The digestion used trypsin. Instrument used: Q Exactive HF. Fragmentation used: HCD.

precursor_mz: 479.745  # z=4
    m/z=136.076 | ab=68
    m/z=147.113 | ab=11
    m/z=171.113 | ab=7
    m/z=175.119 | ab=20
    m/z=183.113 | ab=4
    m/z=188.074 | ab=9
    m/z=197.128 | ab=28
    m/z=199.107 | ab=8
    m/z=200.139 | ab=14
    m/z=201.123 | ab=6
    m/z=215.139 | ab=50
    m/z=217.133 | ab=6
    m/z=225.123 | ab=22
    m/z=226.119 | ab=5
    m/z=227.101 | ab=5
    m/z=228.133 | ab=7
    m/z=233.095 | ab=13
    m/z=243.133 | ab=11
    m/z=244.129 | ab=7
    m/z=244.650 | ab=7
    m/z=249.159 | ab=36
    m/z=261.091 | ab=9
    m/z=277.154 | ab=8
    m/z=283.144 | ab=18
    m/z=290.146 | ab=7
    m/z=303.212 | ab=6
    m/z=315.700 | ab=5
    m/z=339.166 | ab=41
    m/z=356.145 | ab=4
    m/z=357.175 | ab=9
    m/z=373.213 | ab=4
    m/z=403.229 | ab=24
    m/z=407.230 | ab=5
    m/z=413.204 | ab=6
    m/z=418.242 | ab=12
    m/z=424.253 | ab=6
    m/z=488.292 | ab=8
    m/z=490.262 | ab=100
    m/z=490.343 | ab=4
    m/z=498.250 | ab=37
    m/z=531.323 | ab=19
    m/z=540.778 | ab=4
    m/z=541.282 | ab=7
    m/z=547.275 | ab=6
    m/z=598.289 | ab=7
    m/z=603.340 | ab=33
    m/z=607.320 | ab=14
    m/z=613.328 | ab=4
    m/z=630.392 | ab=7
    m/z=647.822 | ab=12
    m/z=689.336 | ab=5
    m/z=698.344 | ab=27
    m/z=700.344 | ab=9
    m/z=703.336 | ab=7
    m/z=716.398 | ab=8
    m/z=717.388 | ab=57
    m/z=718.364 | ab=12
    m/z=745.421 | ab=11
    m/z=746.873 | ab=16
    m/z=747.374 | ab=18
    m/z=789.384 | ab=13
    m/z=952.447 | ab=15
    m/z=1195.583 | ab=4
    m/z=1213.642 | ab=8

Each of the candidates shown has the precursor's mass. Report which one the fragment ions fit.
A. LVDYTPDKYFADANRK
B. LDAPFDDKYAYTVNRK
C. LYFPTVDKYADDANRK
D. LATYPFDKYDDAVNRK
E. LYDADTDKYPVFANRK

Candidate C.

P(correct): 0.99
Explained peaks: 136.076 immonium Y | 498.250 y13+++ | 249.159 a2 | 698.344 y12++ | 747.374 y13++ M+1 | 746.873 y13++ | 952.447 y8 | 789.384 y7 | 647.822 y11++ | 147.113 y1 | 488.292 y4 | 277.154 b2 | 244.650 y4++ | 598.289 y10++ | 413.204 internal-PTVD | 303.212 y2 | 547.275 y14+++ | 689.336 y12-H2O++ | 540.778 y9++